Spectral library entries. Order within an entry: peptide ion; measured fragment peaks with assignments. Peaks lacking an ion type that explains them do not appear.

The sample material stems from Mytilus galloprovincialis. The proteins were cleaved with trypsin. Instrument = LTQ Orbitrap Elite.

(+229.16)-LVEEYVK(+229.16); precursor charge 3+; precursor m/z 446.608
    136.076  1.00 = imm(Y)
    376.276  0.61 = y1
    442.325  0.28 = b2
    475.345  0.53 = y2
    571.364  0.20 = b3
    700.409  0.63 = b4
Reliability: probable

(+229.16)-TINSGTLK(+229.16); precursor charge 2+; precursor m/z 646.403
    230.170  1.00 = whole tag
    303.224  0.15 = a1
    331.218  0.31 = b1
    376.276  0.31 = y1
    416.307  0.06 = a2
    444.303  0.10 = b2
    489.359  0.09 = y2
    558.347  0.09 = b3
    590.408  0.08 = y3
    702.398  0.08 = b5
    734.461  0.22 = y5
    775.447  0.04 = a6
    803.448  0.20 = b6
    848.504  0.25 = y6
    916.533  0.09 = b7
    961.587  0.15 = y7
    1291.801  0.15 = parent
Reliability: confident

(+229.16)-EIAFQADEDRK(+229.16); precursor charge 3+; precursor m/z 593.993
    101.071  0.14 = imm(Q)
    102.055  0.08 = imm(E)
    120.081  0.41 = imm(F)
    230.171  1.00 = whole tag
    331.219  0.18 = a1
    359.214  0.46 = b1
    376.277  0.36 = y1
    444.304  0.13 = a2
    472.297  0.27 = b2
    543.334  0.81 = b3
    630.377  0.10 = y3-NH3
    662.410  0.06 = a4
    690.404  0.36 = b4
    759.418  0.12 = y4-NH3
    776.445  0.08 = y4
    818.459  0.14 = b5
    874.450  0.18 = y5-NH3
    889.494  0.07 = b6
    945.483  0.26 = y6-NH3
    962.507  0.17 = y6
    1004.523  0.20 = b7
    1073.545  0.10 = y7-NH3
    1090.568  0.09 = y7
    1220.614  0.10 = y8-NH3
    1237.635  0.18 = y8
    1308.670  0.30 = y9
    1421.760  0.07 = y10
Reliability: confident

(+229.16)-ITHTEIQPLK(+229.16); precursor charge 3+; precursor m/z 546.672
    101.071  0.07 = imm(Q)
    102.055  0.04 = imm(E)
    110.071  0.34 = imm(H)
    203.103  0.04 = internal TE-CO
    230.170  0.54 = whole tag
    231.098  0.05 = internal TE
    239.114  0.04 = internal TH
    315.259  0.10 = a1
    332.703  0.04 = b4-H2O++
    343.254  0.11 = b1
    376.276  0.61 = y1
    426.294  0.04 = b2-H2O
    444.302  0.36 = b2
    489.359  0.41 = y2
    553.366  0.04 = a3
    581.362  0.32 = b3
    586.413  1.00 = y3
    682.408  0.08 = b4
    696.461  0.03 = y4-H2O
    697.441  0.23 = y4-NH3
    714.468  0.07 = y4
    783.454  0.12 = a5
    793.442  0.10 = b5-H2O
    811.452  0.20 = b5
Reliability: confident

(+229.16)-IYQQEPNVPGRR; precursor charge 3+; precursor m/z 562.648
    101.071  0.24 = imm(Q)
    102.055  0.23 = imm(E)
    112.087  0.11 = imm(R-NH3)
    136.076  0.16 = imm(Y)
    158.093  0.10 = y1-NH3
    175.119  0.59 = y1
    230.170  1.00 = whole tag
    315.259  0.18 = a1
    331.218  0.11 = y2
    343.254  0.29 = b1
    468.266  0.32 = y4-NH3
    485.295  0.33 = y4
    506.318  0.66 = b2
    621.346  0.13 = internal PNVPGR
    634.375  0.58 = b3
    681.379  0.15 = y6-NH3
    734.433  0.16 = a4
    762.433  0.35 = b4
    778.435  0.26 = y7-NH3
    795.453  0.21 = y7
    891.475  0.27 = b5
Reliability: confident

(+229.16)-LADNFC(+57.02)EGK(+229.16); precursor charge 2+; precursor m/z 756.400
    230.170  1.00 = whole tag
    315.258  0.15 = a1
    343.253  0.20 = b1
    376.275  0.11 = y1
    433.295  0.14 = y2
    529.317  0.34 = b3
    562.338  0.07 = y3
    643.360  0.23 = b4
    722.369  0.14 = y4
    869.430  0.17 = y5
    950.456  0.07 = b6
    983.475  0.21 = y6
    1098.498  0.21 = y7
    1169.538  0.16 = y8
Reliability: confident